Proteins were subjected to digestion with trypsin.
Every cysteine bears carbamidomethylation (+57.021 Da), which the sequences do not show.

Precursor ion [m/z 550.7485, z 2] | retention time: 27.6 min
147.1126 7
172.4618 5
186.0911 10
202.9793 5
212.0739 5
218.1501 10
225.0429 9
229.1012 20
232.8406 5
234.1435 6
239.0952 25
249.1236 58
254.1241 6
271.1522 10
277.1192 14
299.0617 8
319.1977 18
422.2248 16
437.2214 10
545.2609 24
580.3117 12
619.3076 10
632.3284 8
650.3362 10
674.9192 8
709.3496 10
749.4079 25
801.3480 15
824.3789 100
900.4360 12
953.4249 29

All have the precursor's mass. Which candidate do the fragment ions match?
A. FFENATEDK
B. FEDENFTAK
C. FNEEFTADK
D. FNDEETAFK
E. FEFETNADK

The answer is B. Matched b and y ions by option: 2 for A, 8 for B, 2 for C, 2 for D and 4 for E.

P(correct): 99%
Interpreted peaks: 147.1126 y1, 218.1501 y2, 249.1236 a2, 277.1192 b2, 319.1977 y3, 580.3117 y5, 709.3496 y6, 824.3789 y7, 953.4249 y8